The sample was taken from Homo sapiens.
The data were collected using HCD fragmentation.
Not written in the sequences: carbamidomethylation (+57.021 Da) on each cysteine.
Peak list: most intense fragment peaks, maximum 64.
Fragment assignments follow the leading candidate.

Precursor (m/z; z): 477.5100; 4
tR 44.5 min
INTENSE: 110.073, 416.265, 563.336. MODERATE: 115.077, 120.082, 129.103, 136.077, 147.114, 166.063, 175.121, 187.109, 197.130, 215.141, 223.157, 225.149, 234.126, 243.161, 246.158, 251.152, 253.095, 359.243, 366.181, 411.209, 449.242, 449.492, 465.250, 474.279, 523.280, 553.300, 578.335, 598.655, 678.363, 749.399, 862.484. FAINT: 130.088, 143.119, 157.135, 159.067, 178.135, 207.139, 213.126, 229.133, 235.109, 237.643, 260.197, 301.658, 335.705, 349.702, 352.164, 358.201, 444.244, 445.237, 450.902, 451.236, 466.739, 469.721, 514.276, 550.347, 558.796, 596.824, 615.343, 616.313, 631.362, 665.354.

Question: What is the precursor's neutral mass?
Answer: Using (m/z − 1.00728) × 4, the mass is 1906.011 Da.

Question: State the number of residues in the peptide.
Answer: 17 amino acid residues.

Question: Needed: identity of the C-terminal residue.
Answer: The residue is arginine (R).

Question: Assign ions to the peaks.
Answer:
- 175.121: y1+ +R
- 246.158: y2+ +A
- 359.243: y3+ +L
- 416.265: y4+ +G
- 563.336: y5+ +F
- 678.363: y6+ +D
- 749.399: y7+ +A
- 862.484: y8+ +I
- 598.655: y16+++
- 449.242: y16++++
- 523.280: b9++
- 615.343: b11++ +IA
- 229.133: y2-NH3+
- 514.276: b9-H2O++
- 120.082: Imm-F
- 449.492: y16++++ isotope

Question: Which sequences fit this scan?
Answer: LVTENNVM[+15.9949]KIADFGLAR (confidence 95%)